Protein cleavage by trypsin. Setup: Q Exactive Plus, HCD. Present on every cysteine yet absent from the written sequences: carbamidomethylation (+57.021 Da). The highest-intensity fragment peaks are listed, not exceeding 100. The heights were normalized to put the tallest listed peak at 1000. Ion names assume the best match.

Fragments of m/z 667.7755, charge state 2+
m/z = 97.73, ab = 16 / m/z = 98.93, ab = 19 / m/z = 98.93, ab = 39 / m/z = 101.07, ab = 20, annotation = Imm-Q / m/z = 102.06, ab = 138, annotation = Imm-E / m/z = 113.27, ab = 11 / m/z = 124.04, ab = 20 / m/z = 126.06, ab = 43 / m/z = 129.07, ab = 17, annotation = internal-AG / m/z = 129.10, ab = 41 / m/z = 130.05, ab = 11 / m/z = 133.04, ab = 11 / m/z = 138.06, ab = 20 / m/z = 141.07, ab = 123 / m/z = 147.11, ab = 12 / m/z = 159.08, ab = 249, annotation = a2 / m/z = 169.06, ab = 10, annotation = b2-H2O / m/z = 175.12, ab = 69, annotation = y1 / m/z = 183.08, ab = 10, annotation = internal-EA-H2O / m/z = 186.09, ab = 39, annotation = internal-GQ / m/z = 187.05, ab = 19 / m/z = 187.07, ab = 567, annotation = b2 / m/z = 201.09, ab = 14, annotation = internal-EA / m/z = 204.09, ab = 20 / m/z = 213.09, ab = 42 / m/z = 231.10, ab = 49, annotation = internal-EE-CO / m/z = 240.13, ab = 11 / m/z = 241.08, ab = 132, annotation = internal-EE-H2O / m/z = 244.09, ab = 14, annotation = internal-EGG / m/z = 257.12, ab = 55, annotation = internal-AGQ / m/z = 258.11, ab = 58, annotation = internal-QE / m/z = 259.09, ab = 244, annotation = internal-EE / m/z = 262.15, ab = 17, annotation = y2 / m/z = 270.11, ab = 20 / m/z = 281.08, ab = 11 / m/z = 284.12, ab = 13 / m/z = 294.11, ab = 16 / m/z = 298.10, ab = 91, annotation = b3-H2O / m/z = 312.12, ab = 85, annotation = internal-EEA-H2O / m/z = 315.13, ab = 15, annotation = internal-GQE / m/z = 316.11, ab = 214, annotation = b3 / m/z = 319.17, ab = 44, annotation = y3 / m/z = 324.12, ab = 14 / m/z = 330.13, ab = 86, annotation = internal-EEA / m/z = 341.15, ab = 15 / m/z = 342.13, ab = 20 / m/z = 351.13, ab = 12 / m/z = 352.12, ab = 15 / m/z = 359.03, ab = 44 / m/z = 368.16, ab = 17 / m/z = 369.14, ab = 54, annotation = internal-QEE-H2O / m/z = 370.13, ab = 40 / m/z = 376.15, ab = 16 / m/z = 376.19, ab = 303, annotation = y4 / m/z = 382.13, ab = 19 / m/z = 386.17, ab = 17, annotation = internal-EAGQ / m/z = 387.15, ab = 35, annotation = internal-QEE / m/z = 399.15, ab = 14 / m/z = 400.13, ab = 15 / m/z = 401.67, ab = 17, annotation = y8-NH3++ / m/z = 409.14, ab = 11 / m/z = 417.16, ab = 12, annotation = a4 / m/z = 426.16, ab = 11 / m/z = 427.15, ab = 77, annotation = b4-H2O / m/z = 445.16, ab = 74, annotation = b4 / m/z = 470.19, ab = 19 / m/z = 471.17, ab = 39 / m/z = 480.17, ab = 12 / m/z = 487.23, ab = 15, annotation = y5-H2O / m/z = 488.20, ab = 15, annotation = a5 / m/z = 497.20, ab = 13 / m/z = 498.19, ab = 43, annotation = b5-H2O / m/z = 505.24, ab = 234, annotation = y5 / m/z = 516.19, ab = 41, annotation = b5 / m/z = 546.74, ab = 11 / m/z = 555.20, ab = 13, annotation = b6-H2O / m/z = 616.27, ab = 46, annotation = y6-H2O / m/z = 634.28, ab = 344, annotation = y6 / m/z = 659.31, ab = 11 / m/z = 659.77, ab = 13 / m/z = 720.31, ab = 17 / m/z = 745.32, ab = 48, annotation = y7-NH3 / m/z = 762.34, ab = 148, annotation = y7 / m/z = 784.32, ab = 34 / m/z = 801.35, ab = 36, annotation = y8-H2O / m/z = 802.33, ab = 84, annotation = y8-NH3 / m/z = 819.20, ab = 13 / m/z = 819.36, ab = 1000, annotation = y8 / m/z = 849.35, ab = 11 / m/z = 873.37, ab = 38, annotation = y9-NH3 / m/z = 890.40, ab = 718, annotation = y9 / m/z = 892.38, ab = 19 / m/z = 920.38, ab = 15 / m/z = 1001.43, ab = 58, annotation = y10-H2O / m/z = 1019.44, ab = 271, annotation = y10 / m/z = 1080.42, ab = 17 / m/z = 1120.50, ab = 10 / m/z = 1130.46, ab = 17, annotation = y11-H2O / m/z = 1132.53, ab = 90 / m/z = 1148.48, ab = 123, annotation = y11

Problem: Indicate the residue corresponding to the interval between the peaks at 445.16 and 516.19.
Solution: Observed difference: 71.03. Matching residue: alanine (A). Residue mass: 71.04.

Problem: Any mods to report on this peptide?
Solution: No, none.

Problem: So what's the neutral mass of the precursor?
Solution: In daltons, 1333.536, from (m/z − 1.00728) × 2.

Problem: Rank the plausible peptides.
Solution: GEEEAGQEEGGSR (99%)

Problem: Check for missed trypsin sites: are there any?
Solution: None were missed.

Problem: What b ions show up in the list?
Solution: b2, b3, b4 and b5.